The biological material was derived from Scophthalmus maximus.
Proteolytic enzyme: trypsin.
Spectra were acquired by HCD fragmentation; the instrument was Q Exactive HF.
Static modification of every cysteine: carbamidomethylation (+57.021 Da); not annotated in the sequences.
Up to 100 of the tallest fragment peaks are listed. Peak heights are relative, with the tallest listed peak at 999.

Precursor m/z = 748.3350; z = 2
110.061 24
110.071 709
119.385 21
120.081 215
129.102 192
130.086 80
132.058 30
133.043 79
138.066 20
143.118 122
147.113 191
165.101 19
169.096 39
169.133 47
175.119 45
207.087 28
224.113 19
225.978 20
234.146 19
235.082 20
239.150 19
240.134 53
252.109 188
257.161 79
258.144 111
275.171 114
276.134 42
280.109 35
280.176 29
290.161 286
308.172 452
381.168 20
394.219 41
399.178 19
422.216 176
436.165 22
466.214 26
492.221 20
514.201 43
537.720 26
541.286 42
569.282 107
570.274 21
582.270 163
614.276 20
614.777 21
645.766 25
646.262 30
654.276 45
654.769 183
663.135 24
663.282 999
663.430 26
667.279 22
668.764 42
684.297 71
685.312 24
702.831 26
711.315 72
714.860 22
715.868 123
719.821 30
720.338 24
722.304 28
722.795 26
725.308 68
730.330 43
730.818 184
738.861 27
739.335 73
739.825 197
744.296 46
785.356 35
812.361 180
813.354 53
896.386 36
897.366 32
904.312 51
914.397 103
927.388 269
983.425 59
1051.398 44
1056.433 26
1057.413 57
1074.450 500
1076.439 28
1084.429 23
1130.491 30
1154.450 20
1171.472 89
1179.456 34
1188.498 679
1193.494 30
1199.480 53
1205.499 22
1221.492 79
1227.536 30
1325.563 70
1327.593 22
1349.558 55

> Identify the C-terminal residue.
It is lysine (K).

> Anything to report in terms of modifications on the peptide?
Modifications to report: none.

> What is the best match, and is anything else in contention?
GIHNFDTECFQK 99%

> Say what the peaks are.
{"imm. H": 110.07, "imm. F": 120.08, "y1-H2O": 129.10, "y1-NH3": 130.09, "imm. C(cam)": 133.04, "a2": 143.12, "y1": 147.11, "int(HN-CO)": 224.11, "int(HN)": 252.11, "y2-H2O": 257.16, "y2-NH3": 258.14, "y2": 275.17, "int(FQ)": 276.13, "a3": 280.18, "b3-H2O": 290.16, "b3": 308.17, "a4": 394.22, "int(HNF)": 399.18, "b4": 422.22, "int(CFQ)": 436.17, "int(HNFD)": 514.20, "b9²⁺": 537.72, "a5": 541.29, "b5": 569.28, "y4": 582.27, "y10-H2O²⁺": 654.28, "y10-NH3²⁺": 654.77, "y10²⁺": 663.28, "b6-NH3": 667.28, "y5": 711.32, "y11²⁺": 719.82, "precursor-H2O²⁺": 739.34, "precursor-NH3²⁺": 739.83, "b7": 785.36, "y6": 812.36, "b8-H2O": 896.39, "b8-NH3": 897.37, "b8": 914.40, "y7": 927.39, "b9-NH3": 1057.41, "y9-NH3": 1171.47, "y9": 1188.50, "b10": 1221.49, "y10": 1325.56, "b11": 1349.56}

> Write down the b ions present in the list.
b3, b4, b5, b7, b8, b9, b10 and b11.

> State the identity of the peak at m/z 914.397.
The m/z 914.397 peak is b8, meaning the first 8 residues (GIHNFDTE), charge 1+.